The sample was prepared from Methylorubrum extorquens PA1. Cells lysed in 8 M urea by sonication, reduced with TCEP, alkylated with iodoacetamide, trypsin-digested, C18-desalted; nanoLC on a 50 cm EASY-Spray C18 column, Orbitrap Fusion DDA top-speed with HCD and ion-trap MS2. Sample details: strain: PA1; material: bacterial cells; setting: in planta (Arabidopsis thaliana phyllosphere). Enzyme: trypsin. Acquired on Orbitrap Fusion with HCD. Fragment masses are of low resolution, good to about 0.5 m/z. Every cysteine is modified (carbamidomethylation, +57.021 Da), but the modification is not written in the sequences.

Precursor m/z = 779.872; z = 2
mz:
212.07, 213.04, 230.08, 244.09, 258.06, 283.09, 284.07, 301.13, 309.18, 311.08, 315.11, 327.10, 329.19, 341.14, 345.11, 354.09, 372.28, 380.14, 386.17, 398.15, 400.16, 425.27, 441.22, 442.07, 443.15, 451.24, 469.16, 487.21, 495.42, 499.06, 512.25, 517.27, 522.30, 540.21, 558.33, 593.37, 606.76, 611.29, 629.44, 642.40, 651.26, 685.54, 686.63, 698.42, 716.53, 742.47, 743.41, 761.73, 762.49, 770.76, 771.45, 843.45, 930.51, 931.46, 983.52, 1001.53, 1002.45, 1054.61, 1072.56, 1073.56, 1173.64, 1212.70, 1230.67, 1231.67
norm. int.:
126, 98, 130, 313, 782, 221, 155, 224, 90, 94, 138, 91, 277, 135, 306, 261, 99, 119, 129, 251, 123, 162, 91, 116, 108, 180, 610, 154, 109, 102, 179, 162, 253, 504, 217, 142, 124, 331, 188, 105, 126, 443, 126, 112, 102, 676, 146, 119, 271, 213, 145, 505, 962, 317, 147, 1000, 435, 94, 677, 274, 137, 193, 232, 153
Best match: ADAAGTAASTGPAGDTPK
Est. probability: 99%
PTMs: none
Elemental formula: C63H103N19O27
Monoisotopic mass: 1557.7271 Da
Cleavages seen: 12 of 17
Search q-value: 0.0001
Fragment matches:
* 244.09 = y2
* 345.11 = y3
* 517.27 = y5
* 685.54 = y7
* 742.47 = y8
* 843.45 = y9
* 930.51 = y10
* 1001.53 = y11
* 1072.56 = y12
* 1173.64 = y13
* 1230.67 = y14
* 258.06 = b3
* 329.19 = b4
* 386.17 = b5
* 487.21 = b6
* 558.33 = b7
* 629.44 = b8
* 983.52 = y11-H2O
* 311.08 = b4-H2O
* 469.16 = b6-H2O
* 540.21 = b7-H2O
* 611.29 = b8-H2O
* 698.42 = b9-H2O
* 230.08 = a3
* 301.13 = a4
* 770.76 = precursor-H2O++
* 686.63 = y7 isotope
* 743.41 = y8 isotope
* 931.46 = y10 isotope
* 1002.45 = y11 isotope
* 1073.56 = y12 isotope
* 1231.67 = y14 isotope